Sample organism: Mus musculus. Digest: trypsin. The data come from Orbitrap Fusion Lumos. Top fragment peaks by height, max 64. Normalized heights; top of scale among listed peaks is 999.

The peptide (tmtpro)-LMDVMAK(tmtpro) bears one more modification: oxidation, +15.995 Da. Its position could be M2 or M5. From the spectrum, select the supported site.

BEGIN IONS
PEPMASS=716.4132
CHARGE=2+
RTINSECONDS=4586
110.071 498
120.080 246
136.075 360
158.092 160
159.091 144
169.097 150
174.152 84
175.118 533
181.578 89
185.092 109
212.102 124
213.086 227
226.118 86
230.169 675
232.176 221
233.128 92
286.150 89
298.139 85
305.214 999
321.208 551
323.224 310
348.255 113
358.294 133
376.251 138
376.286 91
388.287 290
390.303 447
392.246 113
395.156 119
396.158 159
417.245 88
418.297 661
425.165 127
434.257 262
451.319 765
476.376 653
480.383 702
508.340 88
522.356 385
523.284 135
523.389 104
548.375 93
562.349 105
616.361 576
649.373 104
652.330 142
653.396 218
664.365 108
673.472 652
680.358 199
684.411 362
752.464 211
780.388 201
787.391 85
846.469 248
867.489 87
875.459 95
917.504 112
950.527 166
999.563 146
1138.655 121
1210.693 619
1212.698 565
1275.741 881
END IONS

Supporting ion data: y3+ at 653.396, b3+ at 680.358 and y4+ at 752.464. Fit: M2, not M5. The modified residue is M2: (tmtpro)-LM(ox)DVMAK(tmtpro).

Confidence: 0.99
Annotated peaks: 305.214 (whole tag), 451.319 (y1+), 418.297 (b1+), 616.361 (b3-CH4SO+), 390.303 (a1+), 522.356 (y2+), 684.411 (parent-CH4SO++), 846.469 (b5-CH4SO+), 653.396 (y3+), 752.464 (y4+), 680.358 (b3+), 950.527 (y6-CH4SO+), 917.504 (b6-CH4SO+), 867.489 (y5+)